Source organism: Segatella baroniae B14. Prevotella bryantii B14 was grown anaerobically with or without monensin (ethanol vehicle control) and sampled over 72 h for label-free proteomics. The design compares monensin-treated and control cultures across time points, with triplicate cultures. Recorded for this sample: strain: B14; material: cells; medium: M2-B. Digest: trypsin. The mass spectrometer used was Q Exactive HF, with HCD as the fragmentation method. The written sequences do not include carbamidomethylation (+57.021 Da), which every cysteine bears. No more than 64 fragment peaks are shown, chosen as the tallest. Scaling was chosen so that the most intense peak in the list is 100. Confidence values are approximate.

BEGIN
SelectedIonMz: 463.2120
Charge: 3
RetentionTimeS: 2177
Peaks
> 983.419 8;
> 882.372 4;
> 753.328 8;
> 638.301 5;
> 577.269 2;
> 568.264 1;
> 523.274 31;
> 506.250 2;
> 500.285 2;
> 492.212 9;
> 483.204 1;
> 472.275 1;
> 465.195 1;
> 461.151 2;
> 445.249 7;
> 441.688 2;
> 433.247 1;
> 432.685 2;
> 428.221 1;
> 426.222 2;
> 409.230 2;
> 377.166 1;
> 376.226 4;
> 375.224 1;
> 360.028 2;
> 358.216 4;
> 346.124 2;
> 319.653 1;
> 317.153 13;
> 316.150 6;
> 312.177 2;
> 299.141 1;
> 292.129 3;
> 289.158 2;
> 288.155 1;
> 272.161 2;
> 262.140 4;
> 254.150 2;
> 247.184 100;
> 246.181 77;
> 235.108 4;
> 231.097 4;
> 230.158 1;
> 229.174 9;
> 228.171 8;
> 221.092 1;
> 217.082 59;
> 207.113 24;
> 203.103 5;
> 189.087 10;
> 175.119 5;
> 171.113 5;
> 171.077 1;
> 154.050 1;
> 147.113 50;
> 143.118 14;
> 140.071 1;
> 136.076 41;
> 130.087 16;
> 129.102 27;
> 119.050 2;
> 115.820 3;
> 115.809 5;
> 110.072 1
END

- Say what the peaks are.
  m/z 175.119: y1 +R
m/z 312.177: y2 +H
m/z 426.222: y3 +N
m/z 523.274: y4 +P
m/z 262.140: y4(2+)
m/z 638.301: y5 +D
m/z 319.653: y5(2+)
m/z 753.328: y6 +D
m/z 377.166: y6(2+)
m/z 882.372: y7 +E
m/z 441.688: y7(2+)
m/z 983.419: y8 +T
m/z 492.212: y8(2+)
m/z 577.269: y10(2+) +GI
m/z 235.108: b2 +AY
m/z 292.129: b3 +G
m/z 506.250: y4-NH3
m/z 432.685: y7-H2O(2+)
m/z 483.204: y8-H2O(2+)
m/z 568.264: y10-H2O(2+)
m/z 207.113: a2
m/z 254.150: int. GIT-H2O
m/z 272.161: int. GIT
m/z 346.124: int. TED
m/z 461.151: int. TEDD
m/z 110.072: imm. H
m/z 136.076: imm. Y

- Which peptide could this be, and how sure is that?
  AYGITEDDPNHR [almost certain]

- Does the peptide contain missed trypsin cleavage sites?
  No missed sites.